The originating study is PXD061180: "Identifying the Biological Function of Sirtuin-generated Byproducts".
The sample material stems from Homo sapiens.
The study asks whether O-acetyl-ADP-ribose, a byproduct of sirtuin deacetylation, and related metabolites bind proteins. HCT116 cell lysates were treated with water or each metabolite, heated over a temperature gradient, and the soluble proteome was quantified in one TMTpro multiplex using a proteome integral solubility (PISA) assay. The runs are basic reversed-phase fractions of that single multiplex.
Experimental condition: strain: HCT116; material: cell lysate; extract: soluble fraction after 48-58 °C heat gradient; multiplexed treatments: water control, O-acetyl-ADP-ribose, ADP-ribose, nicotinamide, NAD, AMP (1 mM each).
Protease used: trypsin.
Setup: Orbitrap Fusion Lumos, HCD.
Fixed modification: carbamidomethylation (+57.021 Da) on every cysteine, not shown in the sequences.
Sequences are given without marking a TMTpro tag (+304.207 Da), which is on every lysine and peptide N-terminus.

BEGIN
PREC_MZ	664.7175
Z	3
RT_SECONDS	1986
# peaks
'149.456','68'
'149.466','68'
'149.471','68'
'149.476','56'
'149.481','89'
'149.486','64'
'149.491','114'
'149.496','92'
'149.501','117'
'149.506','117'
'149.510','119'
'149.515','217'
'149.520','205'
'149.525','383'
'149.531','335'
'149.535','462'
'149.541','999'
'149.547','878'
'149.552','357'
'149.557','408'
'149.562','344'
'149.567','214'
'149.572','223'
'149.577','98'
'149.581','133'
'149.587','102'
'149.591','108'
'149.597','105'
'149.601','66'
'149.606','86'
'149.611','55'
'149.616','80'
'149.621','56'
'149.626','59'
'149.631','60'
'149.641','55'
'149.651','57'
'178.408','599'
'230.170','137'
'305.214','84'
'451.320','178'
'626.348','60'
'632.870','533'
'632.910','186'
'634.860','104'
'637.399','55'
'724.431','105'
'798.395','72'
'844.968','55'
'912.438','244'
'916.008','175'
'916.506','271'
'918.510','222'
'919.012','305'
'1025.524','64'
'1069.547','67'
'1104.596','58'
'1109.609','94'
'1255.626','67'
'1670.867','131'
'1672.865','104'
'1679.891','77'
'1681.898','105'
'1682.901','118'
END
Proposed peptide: KWTEDSWK - strong
Calculated mass: 1991.1298 Da; Precursor mass error: +0.4 ppm; Backbone bonds with an ion: 5 of 7; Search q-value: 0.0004; Protein match: Poly(A)-specific ribonuclease PARN (PARN, O95453); Location: 525-532
Identified fragments: [(305.21, "intact tag"), (451.32, "y_1"), (626.35, "b_5-NH3(2+)"), (634.86, "b_5(2+)"), (637.40, "y_2"), (724.43, "y_3"), (1069.55, "y_6"), (1255.63, "y_7")]